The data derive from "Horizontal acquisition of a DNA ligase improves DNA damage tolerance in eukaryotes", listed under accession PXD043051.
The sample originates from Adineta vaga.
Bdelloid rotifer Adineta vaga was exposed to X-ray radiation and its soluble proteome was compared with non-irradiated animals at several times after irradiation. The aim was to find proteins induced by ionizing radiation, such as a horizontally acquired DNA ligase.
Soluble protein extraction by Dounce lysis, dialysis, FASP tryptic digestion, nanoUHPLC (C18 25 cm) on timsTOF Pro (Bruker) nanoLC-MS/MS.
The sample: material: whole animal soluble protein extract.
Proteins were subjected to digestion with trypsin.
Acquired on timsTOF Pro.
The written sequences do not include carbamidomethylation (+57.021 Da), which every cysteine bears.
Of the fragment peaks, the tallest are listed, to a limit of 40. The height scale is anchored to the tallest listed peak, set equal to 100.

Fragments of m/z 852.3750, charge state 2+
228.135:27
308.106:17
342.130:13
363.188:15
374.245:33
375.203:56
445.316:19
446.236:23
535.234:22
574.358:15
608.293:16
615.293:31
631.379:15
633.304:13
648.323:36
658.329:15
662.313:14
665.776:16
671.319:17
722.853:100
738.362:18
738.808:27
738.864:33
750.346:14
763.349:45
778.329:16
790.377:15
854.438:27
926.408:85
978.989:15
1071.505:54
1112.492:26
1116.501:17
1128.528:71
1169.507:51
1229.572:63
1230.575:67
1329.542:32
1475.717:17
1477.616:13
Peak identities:
648.323: y6
763.349: y7 +D
926.408: y8 +Y
1112.492: y9 +W
1169.507: y10 +G
1329.542: y11 +C
738.808: y12++ +F
228.135: b2 +NL
375.203: b3 +F
535.234: b4 +C
778.329: b6 +GW
Peptide: NLFCGWYDADLSDK [0.99]
Mods: only the fixed ones
Error: +3.4 ppm
Share of listed intensity explained: 35%
Cleavages seen: 7 of 13
Observed mass: 1702.735 Da
Stretches of unproven order: N1-L2, A9-K14